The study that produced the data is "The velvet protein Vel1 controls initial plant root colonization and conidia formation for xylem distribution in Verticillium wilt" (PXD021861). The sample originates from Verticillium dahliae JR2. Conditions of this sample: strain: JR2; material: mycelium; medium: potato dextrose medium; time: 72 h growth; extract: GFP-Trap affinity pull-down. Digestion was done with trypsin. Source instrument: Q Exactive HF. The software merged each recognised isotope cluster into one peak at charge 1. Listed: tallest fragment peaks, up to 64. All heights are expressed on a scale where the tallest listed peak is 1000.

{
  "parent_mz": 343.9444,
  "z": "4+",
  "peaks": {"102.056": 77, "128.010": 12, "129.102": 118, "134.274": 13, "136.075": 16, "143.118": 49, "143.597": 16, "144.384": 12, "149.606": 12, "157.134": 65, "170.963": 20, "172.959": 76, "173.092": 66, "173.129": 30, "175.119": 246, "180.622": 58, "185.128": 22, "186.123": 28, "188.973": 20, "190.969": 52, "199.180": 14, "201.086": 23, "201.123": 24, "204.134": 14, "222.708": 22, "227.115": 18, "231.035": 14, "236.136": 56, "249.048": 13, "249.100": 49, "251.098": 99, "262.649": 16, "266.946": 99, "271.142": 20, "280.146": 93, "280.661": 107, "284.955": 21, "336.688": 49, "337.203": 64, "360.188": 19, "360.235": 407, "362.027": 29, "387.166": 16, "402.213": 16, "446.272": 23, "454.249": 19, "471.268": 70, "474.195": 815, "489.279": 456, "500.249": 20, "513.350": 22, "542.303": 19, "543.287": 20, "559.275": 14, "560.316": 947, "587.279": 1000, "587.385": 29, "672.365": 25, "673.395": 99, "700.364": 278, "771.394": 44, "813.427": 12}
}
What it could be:
#1 LSRDDLLAEGKR, 99%
PTMs: none | Elemental formula: C57H101N19O20 | Mass error: +1.1 ppm | Backbone bonds with an ion: 7 of 11 | From protein: 5-methyltetrahydropteroyltriglutamate--homocysteine S-methyltransferase (BJF96_g7492, A0A2J8FR33) | Position in protein: 30-41 | Taxon: Verticillium dahliae | Measured neutral mass: 1371.748 Da | Order not shown by the fragments: L1-S2, R3-D5, G10-K11
Identified fragments: [(175.119, "y1"), (360.235, "y3"), (180.622, "y3^2"), (489.279, "y4"), (560.316, "y5"), (280.661, "y5^2"), (673.395, "y6"), (337.203, "y6^2"), (201.123, "b2"), (587.279, "b5"), (700.364, "b6"), (143.597, "y2-NH3^2"), (471.268, "y4-H2O"), (236.136, "y4-H2O^2"), (542.303, "y5-H2O"), (543.287, "y5-NH3"), (173.129, "a2"), (672.365, "a6"), (157.134, "internal-LA-CO"), (173.092, "internal-AE-CO"), (185.128, "internal-LA"), (186.123, "internal-GK"), (201.086, "internal-AE"), (474.195, "internal-SRDD"), (500.249, "internal-RDDL"), (102.056, "imm. E")]